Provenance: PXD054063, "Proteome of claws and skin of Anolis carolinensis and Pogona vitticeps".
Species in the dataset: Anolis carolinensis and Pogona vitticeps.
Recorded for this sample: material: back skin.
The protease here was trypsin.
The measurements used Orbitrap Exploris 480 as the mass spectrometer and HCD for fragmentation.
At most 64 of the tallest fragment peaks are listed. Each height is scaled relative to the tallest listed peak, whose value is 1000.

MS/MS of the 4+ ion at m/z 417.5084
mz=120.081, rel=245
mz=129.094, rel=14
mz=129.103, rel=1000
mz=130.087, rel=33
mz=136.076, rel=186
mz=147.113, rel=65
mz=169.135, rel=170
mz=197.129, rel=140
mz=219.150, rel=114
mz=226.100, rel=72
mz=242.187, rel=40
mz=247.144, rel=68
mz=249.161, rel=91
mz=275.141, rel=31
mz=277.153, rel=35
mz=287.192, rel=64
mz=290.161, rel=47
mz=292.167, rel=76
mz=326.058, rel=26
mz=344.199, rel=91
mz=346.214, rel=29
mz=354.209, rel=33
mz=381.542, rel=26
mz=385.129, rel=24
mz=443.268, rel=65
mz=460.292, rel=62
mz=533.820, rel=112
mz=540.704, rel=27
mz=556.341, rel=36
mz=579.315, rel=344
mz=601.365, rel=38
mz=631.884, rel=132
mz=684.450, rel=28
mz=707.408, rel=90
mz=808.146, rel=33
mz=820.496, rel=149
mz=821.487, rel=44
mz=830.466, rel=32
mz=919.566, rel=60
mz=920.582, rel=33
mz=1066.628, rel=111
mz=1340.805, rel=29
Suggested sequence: LYKPVFVLKPTSFK
Match confidence: secure
Alternative assignments: none found
Molecular formula: C84H131N17O18
Mass error: +11.2 ppm
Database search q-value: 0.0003
From protein: Titin (TTN, A0ABM5EUM0)
Residues: 1401-1414
Precursor neutral mass: 1666.004 Da
Order not fixed by the main ion series: L1-Y2, P4-V5, P10-F13
Ions assigned: 120.081 Imm-F | 129.103 y1-H2O | 130.087 y1-NH3 | 136.076 Imm-Y | 147.113 y1 | 169.135 int(PV-CO) | 197.129 int(PV) | 219.150 int(VF-CO) | 242.187 int(LK) | 247.144 int(VF) | 249.161 a2 | 277.153 b2 | 290.161 y5 2+ | 292.167 int(YK) | 344.199 int(PVF) | 346.214 int(VFV) | 354.209 y6 2+ | 443.268 int(PVFV) | 460.292 y8 2+ | 533.820 y9 2+ | 556.341 p 3+ | 579.315 y5 | 601.365 b5 | 631.884 y11 2+ | 684.450 int(PVFVLK) | 707.408 y6 | 820.496 y7 | 919.566 y8 | 1066.628 y9